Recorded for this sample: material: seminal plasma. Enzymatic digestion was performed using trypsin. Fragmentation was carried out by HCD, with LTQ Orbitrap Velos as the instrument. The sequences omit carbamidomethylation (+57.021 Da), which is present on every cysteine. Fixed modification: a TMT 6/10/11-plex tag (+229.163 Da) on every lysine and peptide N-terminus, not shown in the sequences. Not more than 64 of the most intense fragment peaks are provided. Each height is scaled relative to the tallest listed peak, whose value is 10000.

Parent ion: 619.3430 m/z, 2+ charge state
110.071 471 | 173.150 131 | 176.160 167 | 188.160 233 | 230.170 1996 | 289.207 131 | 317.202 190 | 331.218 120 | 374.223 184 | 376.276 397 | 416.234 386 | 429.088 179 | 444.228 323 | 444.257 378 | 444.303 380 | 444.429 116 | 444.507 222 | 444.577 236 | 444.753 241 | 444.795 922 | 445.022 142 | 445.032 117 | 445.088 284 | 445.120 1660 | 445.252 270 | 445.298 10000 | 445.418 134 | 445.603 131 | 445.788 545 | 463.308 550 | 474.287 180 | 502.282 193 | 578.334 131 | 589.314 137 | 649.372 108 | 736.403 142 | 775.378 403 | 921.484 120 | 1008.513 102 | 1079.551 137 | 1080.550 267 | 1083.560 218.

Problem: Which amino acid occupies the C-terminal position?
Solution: K, lysine.

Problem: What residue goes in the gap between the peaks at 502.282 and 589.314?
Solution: Measured gap 87.032 versus residue mass 87.032: a match to serine (S).

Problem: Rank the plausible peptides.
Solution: SGQSADSK
ID confidence: high

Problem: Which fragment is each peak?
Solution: 230.170 whole tag; 289.207 a1+; 317.202 b1+; 374.223 b2+; 376.276 y1+; 445.298 y2-H2O+; 463.308 y2+; 474.287 a3+; 502.282 b3+; 578.334 y3+; 589.314 b4+; 649.372 y4+; 736.403 y5+; 775.378 b6+; 921.484 y7+